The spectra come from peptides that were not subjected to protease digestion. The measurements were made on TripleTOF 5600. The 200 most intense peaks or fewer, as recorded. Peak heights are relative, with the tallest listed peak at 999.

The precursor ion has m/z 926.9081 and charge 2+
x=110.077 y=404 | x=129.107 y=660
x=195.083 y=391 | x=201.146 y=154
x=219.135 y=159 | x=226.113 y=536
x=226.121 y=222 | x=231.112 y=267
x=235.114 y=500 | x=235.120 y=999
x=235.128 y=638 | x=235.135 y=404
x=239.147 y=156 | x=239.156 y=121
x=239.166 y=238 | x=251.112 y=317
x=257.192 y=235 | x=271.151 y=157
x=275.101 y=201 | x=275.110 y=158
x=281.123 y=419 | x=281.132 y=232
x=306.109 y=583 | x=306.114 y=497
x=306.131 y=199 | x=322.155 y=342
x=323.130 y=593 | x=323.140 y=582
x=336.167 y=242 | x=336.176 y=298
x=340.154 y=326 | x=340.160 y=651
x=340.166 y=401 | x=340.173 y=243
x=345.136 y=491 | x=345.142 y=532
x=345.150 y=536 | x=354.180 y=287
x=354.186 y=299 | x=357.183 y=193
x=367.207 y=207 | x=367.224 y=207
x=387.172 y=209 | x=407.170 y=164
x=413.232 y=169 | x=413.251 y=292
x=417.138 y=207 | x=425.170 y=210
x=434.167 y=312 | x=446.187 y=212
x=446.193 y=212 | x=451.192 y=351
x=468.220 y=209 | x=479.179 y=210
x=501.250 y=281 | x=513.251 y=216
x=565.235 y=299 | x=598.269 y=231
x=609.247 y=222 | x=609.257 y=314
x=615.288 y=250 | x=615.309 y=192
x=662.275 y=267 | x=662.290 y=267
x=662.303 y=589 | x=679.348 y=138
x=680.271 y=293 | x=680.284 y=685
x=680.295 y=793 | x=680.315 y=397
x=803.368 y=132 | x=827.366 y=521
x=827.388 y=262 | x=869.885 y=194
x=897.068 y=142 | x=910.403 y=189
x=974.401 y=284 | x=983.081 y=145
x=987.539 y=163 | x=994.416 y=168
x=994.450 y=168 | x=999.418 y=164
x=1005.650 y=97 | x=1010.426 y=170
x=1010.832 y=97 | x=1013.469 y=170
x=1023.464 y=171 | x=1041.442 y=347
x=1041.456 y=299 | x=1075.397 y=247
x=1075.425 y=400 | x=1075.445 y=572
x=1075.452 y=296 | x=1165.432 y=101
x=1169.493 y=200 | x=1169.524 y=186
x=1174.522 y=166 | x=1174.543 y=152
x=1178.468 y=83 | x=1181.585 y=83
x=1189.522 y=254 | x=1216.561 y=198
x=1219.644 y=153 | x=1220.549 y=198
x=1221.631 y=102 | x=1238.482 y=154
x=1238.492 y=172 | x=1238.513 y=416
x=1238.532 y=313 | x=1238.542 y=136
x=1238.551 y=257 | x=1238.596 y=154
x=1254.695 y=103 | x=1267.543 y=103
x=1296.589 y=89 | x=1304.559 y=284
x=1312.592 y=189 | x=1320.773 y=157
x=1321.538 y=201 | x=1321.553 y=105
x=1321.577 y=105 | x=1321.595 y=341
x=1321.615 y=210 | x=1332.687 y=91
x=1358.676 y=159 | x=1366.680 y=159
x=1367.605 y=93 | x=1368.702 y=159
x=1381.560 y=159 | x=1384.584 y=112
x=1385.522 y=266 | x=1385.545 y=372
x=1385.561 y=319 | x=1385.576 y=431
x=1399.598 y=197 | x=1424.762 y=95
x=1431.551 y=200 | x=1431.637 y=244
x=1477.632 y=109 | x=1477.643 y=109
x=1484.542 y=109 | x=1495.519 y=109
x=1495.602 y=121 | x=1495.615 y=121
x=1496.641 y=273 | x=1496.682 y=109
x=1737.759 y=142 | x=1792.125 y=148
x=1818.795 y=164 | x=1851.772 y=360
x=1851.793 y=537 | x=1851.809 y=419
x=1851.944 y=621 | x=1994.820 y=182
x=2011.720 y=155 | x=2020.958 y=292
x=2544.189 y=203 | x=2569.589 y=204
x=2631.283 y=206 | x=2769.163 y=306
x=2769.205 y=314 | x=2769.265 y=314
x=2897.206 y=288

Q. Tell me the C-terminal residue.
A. Asparagine, written N.

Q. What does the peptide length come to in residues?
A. It has 15 residues.

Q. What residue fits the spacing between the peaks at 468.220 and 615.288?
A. The observed gap, 147.068, agrees with the residue mass of phenylalanine (F), 147.068.

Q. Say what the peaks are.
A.
| m/z | ion |
|---|---|
| 345.142 | y3 |
| 446.187 | y4 |
| 680.295 | y6 |
| 827.366 | y7 |
| 974.401 | y8 |
| 1075.452 | y9 |
| 1238.513 | y10 |
| 1385.576 | y11 |
| 869.885 | y14^2+ |
| 340.160 | b3 |
| 468.220 | b4 |
| 615.288 | b5 |
| 803.368 | b13^2+ |
| 565.235 | y5-18 |
| 662.290 | y6-18 |
| 910.403 | y8-64 |
| 1174.522 | y10-64 |
| 1321.577 | y11-64 |
| 1495.615 | y12-18 |
| 322.155 | b3-18 |
| 323.130 | b3-17 |
| 451.192 | b4-17 |
| 598.269 | b5-17 |
| 336.167 | int PHT |

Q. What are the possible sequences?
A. {"NPQQFYTM[+15.9949]FPHTPDN": 0.99}

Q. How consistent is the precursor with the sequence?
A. By calculation the m/z is 926.9016, which means an error of +7.0 ppm.

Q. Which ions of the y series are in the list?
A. y3, y4, y6, y7, y8, y9, y10, y11 and y14.

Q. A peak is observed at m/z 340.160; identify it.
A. Ion b3 is the peak at m/z 340.160: the first 3 residues (NPQ), charge 1+.

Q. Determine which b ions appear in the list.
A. b3, b4, b5 and b13.